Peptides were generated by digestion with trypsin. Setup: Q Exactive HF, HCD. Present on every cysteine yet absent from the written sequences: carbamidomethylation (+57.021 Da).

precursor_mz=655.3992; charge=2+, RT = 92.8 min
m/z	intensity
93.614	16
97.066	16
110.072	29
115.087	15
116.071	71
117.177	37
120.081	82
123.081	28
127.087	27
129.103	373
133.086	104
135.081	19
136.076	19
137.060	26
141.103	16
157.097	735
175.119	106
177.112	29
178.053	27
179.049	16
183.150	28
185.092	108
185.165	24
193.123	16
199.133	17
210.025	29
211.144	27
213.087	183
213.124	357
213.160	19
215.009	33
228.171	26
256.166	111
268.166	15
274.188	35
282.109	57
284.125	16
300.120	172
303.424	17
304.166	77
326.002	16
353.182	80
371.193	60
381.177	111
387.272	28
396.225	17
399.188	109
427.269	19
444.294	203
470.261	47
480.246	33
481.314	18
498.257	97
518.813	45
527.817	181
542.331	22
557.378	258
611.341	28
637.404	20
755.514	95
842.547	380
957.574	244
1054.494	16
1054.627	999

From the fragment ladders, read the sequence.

For the precursor at m/z 655.3992 in charge state 2+, the neutral mass is 1308.784 Da.

Start at 19.018 (water plus a proton) and follow the y series from the C-terminus:
y1 175.119: +156.101 = R
y2 274.188: +99.069 = V
y3 387.272: +113.084 = L/I
y4 444.294: +57.022 = G
y5 557.378: +113.084 = L/I
y7 755.514: +198.136 = maybe V + V
y8 842.547: +87.033 = S
y9 957.574: +115.027 = D
y10 1054.627: +97.053 = P
Spacing between the final y ion and MH+: 255.16 = possibly R + V (order not shown)

b ions, from the N-terminus, starting at a proton (1.007):
b? 157.097: +156.090 = possibly R, or G + V (order not shown)
b? 256.166: +99.069 = V

What the steps support is [gap 156.090]VPDS[gap 198.136]LGLVR; they leave the rest open. Any L could be I.

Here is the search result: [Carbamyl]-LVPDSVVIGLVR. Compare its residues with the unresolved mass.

[Carbamyl]-L accounts for the 156.090 gap (calc. 156.090).
VV accounts for the 198.136 gap (calc. 198.137).
The whole peptide comes to 1308.777 Da, against 1308.784 measured.

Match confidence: 90%
Assignments:
m/z 175.119: y1
m/z 274.188: y2
m/z 387.272: y3
m/z 444.294: y4
m/z 557.378: y5
m/z 755.514: y7
m/z 842.547: y8
m/z 957.574: y9
m/z 1054.627: y10
m/z 527.817: y10++
m/z 157.097: b1
m/z 256.166: b2
m/z 427.269: y4-NH3
m/z 518.813: y10-H2O++
m/z 129.103: a1
m/z 228.171: a2
m/z 185.092: internal PD-CO
m/z 185.165: internal VI-CO
m/z 213.087: internal PD
m/z 213.160: internal VI
m/z 282.109: internal PDS-H2O
m/z 300.120: internal PDS
m/z 399.188: internal VPDS
m/z 498.257: internal PDSVV
m/z 611.341: internal PDSVVI